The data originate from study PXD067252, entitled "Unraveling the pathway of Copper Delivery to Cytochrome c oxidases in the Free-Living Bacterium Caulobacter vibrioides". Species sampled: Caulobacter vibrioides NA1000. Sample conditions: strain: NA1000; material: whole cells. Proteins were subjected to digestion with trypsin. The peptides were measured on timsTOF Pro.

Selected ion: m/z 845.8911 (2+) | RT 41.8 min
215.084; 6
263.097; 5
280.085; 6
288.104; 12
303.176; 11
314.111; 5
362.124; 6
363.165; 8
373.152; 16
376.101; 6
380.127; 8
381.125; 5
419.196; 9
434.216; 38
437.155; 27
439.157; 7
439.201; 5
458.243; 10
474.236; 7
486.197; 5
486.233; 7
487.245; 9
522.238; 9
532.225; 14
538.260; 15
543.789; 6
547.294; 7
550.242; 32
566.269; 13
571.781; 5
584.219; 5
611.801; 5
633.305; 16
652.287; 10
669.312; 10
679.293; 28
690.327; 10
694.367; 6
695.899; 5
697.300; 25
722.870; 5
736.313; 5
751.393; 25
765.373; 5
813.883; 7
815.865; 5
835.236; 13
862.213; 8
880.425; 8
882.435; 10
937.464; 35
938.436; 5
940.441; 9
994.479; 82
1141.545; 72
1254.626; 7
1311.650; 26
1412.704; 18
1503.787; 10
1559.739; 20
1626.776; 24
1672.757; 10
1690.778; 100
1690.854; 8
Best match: M(+15.99)MTGLFGGEGFIMQR [moderate]; or MM(+15.99)TGLFGGEGFIMQR [very weak]
From protein: AIM24 family protein (CCNA_01172, A0A0H3C5S8)
Residues: 154-168
Labelled peaks (top candidate): y2 303.176, y3 434.216, y4 547.294, y5 694.367, y6 751.393, y7 880.425, y8 937.464, y9 994.479, y10 1141.545, y11 1254.626, y12 1311.650, y13 1412.704, b3 380.127, b4 437.155, b5 550.242, b6 697.300, b2-CH4SO 215.084, b3-H2O 362.124, b4-CH4SO 373.152, b5-CH4SO 486.233, b5-H2O 532.225, b6-CH4SO 633.305, b6-H2O 679.293, b7-CH4SO 690.327, b7-H2O 736.313, a5 522.238, a6 669.312, parent 1690.778